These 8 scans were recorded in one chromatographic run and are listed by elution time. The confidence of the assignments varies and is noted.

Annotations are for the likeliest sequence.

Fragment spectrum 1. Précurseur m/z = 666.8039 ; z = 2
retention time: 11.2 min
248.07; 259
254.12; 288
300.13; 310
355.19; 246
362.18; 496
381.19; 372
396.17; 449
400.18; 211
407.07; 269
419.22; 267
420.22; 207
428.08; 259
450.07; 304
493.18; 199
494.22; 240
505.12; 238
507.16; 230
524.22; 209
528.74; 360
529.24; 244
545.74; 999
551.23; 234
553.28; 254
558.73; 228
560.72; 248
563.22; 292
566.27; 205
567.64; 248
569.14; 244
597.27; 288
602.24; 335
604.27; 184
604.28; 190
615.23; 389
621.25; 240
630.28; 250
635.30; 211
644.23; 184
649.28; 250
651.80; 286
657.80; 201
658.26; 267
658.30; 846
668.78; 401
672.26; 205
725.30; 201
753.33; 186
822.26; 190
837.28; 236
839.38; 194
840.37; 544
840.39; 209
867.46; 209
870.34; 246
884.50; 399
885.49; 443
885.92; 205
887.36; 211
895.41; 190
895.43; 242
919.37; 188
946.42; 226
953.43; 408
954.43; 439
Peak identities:
y4: 419.22
y7: 839.38
y8: 953.43
y9^2+: 545.74
b3-H2O: 362.18
b5-H2O: 604.28
parent-H2O^2+: 657.80
parent-NH3^2+: 658.30
y8 isotope: 954.43
Call: ELHNQEYSQGK, probability 0.65 or something else, probability 0.35

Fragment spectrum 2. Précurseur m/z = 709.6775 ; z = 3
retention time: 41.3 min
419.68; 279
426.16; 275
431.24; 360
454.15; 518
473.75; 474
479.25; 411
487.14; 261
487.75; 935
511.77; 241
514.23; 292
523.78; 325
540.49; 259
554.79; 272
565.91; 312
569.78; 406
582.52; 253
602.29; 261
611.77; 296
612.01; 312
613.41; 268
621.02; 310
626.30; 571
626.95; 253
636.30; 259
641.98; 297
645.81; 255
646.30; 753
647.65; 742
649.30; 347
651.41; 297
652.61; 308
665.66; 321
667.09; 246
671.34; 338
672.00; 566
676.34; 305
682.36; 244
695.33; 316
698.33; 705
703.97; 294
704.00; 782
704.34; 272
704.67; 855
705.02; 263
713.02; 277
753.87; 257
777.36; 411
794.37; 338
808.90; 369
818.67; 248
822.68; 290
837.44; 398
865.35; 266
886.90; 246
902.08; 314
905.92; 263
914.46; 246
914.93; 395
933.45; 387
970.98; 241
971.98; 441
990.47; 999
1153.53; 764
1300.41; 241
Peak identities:
y5: 649.30
y6: 777.36
y8: 933.45
y9: 990.47
y10: 1153.53
y11^2+: 645.81
y12^2+: 695.33
y14^2+: 808.90
y16^2+: 914.46
y17^2+: 970.98
y18^3+: 671.34
b8: 837.44
b9^2+: 487.75
b12^2+: 626.30
y16-NH3^2+: 905.92
b9-NH3^2+: 479.25
parent-NH3^3+: 704.00
Call: DALT(-18.01)QINVHYGGVQNLC(+57.02)SR, probability 0.70 or D(-18.01)ALTQINVHYGGVQNLC(+57.02)SR, probability 0.15 or something else, probability 0.15

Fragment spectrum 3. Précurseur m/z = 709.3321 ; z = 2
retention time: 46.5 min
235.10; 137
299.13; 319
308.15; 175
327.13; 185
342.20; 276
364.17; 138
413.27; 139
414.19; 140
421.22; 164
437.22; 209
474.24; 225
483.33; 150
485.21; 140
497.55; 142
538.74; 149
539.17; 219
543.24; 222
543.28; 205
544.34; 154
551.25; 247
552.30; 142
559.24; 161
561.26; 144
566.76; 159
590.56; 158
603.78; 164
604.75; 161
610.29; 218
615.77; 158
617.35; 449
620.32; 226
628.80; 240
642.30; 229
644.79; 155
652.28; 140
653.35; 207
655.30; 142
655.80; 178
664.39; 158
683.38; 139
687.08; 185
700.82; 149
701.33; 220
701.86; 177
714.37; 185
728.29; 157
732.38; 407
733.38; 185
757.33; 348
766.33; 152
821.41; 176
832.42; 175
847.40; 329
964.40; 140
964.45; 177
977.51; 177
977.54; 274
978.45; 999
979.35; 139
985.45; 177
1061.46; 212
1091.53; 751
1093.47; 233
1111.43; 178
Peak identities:
y5: 617.35
y6: 732.38
y7: 847.40
y8: 978.45
y9: 1091.53
b2: 327.13
y6-H2O: 714.37
a2: 299.13
parent-NH3^2+: 700.82
int. VEI: 342.20
Call: YYLMDDTVEIR, probability 0.99

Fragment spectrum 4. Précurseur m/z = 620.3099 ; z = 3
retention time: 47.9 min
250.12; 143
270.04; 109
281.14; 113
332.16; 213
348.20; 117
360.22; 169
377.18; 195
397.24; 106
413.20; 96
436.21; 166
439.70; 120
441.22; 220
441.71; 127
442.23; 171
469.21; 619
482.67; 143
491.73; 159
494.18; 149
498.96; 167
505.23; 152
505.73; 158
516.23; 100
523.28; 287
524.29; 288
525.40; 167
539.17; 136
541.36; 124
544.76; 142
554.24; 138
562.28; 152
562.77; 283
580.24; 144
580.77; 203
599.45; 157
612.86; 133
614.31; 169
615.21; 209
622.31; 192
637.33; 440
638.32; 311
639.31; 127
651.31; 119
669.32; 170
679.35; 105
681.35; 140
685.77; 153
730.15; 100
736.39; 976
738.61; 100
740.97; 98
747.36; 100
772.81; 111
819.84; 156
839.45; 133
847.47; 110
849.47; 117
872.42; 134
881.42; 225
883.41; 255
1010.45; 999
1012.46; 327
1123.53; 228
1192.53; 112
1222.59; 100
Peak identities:
y3: 360.22
y4: 523.28
y5: 637.33
y6: 736.39
y7: 849.47
b3: 332.16
b4: 469.21
b6: 679.35
b8: 881.42
b8^2+: 441.22
b9: 1010.45
b9^2+: 505.73
b10: 1123.53
b10^2+: 562.28
b11: 1222.59
y11-H2O^2+: 638.32
y15-H2O^2+: 872.42
parent-H2O^3+: 614.31
int. HPL: 348.20
int. VNY: 377.18
int. PLSD: 413.20
Call: PSFHPLSDELVNYVNK, probability 0.99

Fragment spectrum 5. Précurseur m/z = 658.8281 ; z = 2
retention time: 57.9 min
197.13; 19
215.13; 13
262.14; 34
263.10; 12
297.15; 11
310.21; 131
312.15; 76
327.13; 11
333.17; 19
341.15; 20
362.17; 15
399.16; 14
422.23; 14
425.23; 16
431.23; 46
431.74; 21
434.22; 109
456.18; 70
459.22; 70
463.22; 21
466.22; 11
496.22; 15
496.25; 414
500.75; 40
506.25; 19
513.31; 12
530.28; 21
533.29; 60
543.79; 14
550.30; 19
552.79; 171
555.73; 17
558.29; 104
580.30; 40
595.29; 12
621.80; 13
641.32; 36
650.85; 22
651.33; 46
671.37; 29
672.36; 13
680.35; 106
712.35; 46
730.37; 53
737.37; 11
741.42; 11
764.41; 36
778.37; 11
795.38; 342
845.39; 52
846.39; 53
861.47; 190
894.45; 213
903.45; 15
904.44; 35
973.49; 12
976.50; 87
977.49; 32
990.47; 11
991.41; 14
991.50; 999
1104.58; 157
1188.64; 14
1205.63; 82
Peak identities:
y4: 422.23
y6: 580.30
y7: 651.33
y8: 764.41
y9: 861.47
y10: 976.50
b3: 341.15
b4: 456.18
b7: 737.37
y12-NH3^2+: 621.80
Call: GPWDPLASAAGFK, probability 0.80 or something else, probability 0.20

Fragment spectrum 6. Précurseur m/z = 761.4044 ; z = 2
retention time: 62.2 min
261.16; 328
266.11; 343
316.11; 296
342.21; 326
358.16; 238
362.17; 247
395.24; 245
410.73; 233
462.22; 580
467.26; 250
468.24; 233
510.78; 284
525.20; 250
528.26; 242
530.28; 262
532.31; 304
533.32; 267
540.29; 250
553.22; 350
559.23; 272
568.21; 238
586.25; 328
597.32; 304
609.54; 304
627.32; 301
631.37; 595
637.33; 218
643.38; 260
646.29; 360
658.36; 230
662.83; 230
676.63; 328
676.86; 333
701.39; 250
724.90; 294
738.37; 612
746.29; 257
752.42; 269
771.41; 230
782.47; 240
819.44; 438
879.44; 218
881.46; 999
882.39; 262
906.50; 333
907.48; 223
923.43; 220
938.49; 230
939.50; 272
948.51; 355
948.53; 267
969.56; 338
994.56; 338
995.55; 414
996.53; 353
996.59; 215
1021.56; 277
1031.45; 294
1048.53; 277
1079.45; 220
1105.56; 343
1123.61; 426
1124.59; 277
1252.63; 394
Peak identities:
y5: 532.31
y6: 631.37
y8: 881.46
y9: 994.56
y10: 1123.61
y11: 1252.63
b5: 528.26
y10-H2O: 1105.56
Call: GLVEELSYVNSALK, probability 0.85 or something else, probability 0.15

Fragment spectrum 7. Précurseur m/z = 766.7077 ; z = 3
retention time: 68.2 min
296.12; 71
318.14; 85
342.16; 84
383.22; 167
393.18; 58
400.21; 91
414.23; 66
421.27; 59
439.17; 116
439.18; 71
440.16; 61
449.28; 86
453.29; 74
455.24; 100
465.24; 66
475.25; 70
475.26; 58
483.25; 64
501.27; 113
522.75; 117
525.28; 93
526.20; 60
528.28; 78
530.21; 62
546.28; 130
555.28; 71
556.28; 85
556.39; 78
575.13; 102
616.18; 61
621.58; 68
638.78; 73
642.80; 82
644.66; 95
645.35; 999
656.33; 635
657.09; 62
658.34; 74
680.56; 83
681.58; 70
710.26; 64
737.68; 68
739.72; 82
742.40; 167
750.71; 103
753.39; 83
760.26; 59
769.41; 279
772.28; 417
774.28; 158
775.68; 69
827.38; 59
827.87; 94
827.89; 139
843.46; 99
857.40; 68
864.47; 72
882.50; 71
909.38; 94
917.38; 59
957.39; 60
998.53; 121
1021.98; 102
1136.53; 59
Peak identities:
y5: 555.28
y6: 656.33
y7: 769.41
y8: 882.50
y15^2+: 827.38
b4: 383.22
b5: 546.28
b6: 645.35
b7: 742.40
y8-H2O: 864.47
y10-NH3^2+: 556.28
b5-H2O: 528.28
int. TVQA: 400.21
int. PPED: 439.18
int. PITY: 475.25
Call: APITYVPPEDSMDLLTTVQAH, probability 0.90

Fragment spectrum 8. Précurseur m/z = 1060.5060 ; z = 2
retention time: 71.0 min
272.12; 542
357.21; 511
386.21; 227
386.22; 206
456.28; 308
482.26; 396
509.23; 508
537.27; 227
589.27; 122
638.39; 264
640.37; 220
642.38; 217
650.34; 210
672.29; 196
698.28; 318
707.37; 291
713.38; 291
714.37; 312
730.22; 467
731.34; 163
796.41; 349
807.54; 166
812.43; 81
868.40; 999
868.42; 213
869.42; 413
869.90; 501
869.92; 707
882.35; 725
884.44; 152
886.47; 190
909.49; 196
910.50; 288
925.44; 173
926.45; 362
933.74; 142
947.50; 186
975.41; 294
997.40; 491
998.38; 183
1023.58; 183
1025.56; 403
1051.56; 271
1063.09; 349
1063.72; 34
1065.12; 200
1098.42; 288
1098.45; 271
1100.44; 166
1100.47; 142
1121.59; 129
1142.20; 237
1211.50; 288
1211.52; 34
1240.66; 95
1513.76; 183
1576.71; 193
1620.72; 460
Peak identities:
y7: 882.35
y8: 997.40
y9: 1098.45
y10: 1211.52
y16^2+: 868.42
b3: 272.12
b5: 482.26
b9: 796.41
b10: 909.49
y15-H2O: 1620.72
b7-H2O: 650.34
b8-H2O: 707.37
Call: VGDIPVSGALLTDWSDDTMK, probability 0.90

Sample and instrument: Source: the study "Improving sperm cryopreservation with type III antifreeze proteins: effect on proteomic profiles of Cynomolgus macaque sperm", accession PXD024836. enzyme=trypsin. These spectra were measured on timsTOF Pro.